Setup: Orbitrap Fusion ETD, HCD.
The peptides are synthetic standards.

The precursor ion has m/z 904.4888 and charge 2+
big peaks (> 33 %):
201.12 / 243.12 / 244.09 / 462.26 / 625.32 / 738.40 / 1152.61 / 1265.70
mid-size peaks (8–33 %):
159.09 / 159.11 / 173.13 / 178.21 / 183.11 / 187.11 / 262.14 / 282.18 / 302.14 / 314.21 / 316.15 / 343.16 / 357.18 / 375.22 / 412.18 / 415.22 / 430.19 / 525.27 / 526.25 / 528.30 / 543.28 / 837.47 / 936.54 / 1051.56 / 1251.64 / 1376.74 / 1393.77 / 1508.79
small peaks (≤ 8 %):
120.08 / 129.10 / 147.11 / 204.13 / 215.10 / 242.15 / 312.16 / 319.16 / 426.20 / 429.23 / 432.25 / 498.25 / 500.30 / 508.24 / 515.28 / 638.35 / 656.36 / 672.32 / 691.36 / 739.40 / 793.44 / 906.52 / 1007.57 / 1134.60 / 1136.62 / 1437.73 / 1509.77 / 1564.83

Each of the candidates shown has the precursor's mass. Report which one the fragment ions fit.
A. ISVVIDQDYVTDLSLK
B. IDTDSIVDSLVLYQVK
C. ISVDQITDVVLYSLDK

Option: C; peptide: ISVDQITDVVLYSLDK. Tally of matched b and y ions: 3 for A, 1 for B and 17 for C.

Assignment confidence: 0.99
Assignments: y1-H2O+ 129.10, y1+ 147.11, SV-CO internal 159.11, a2+ 173.13, b2-H2O+ 183.11, SV internal 187.11, b2+ 201.12, VD internal 215.10, QI internal 242.15, DQ internal 244.09, y2+ 262.14, b3-H2O+ 282.18, SVD internal 302.14, TDV internal 316.15, VDQ internal 343.16, DQI internal 357.18, y3+ 375.22, b4+ 415.22, ITDV internal 429.23, SVDQ internal 430.19, y4+ 462.26, a5+ 515.28, b5-H2O+ 525.27, b5-NH3+ 526.25, b5+ 543.28, y5+ 625.32, b6-H2O+ 638.35, b6+ 656.36, y6+ 738.40, b7-H2O+ 739.40, y7+ 837.47, y8+ 936.54, y9+ 1051.56, y10-H2O+ 1134.60, y10+ 1152.61, y11+ 1265.70, y12-NH3+ 1376.74, y12+ 1393.77, y13+ 1508.79, y13+ isotope 1509.77